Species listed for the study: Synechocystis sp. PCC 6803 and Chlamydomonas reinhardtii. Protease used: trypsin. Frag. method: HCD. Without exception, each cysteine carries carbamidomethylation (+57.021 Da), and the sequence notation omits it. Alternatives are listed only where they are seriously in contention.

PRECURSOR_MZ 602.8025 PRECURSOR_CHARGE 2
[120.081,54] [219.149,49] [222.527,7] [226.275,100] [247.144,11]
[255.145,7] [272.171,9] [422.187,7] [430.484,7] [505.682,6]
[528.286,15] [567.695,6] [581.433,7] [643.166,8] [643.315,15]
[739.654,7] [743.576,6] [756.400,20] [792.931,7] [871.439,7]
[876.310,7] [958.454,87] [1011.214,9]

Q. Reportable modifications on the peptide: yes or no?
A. None to report.

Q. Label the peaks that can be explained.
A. 272.171 y2 +PR, 528.286 y5 +NAA, 643.315 y6 +D, 756.400 y7 +I, 871.439 y8 +D, 958.454 y9 +S, 247.144 b2 +FV, 255.145 y2-NH3, 219.149 a2, 120.081 Imm-F

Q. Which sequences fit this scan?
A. FVSDIDNAAPR, secure

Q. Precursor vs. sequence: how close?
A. Using the theoretical m/z of 602.8015, one obtains an error of +1.7 ppm.

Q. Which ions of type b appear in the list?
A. b2.

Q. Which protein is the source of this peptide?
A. diaminopimelate epimerase (CHLRE_05g237400v5, A0A2K3DT07, Chlamydomonas reinhardtii), residues 118 to 128.